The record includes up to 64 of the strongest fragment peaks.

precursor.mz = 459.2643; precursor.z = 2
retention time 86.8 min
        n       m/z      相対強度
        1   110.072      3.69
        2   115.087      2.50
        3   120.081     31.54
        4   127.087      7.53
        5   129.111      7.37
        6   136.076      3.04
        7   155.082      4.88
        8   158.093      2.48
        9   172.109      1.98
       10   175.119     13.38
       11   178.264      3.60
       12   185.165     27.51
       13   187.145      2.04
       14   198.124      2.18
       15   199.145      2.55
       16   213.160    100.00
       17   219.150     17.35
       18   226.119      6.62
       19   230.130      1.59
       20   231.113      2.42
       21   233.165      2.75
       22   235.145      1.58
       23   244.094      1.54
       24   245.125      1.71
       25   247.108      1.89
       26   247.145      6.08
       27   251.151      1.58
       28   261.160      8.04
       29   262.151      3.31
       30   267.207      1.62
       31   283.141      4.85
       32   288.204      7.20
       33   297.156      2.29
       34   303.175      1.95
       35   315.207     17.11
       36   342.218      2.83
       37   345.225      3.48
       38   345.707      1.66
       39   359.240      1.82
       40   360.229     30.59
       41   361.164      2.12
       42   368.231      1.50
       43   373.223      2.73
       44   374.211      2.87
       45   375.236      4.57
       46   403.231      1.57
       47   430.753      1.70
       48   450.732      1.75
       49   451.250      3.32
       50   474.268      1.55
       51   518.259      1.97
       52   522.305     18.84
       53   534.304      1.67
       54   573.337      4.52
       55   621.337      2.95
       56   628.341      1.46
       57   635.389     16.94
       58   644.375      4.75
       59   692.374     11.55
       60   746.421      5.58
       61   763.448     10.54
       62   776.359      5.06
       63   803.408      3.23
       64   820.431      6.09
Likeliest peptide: GPQIFLSR
Probability: 99%
Mods: none
Elemental formula: C42H68N12O11
Precursor error: +1.1 ppm
Explained intensity: 28%
Backbone bonds with an ion: 7 of 7
Source protein: Transcription termination/antitermination protein NusA (nusA, Q2KDZ3)
Taxon: Rhizobium etli
Observed mass: 916.514 Da
Stretches of unproven order: none
Identified fragments: immonium F 120.081, y4 522.305, y5 635.389, y1 175.119, y6 763.448, a2 127.087, y6-17 746.421, b2 155.082, b3 283.141, y3 375.236, y2 262.151, y6-18(2+) 373.223, y1-17 158.093, y2-17 245.125, y7(2+) 430.753

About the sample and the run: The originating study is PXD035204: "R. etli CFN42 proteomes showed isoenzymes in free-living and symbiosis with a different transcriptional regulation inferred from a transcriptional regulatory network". The sample comes from Rhizobium etli CFN 42. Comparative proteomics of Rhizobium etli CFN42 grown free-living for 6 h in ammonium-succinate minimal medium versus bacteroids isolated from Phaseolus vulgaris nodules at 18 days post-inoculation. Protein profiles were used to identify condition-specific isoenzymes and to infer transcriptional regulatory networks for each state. Sample details: strain: CFN42; material: free-living cells; setting: free-living culture; time: 6 h growth; medium: minimal medium with ammonium chloride and succinate. The proteins underwent trypsin digestion. Spectra from LTQ, fragmentation method HCD.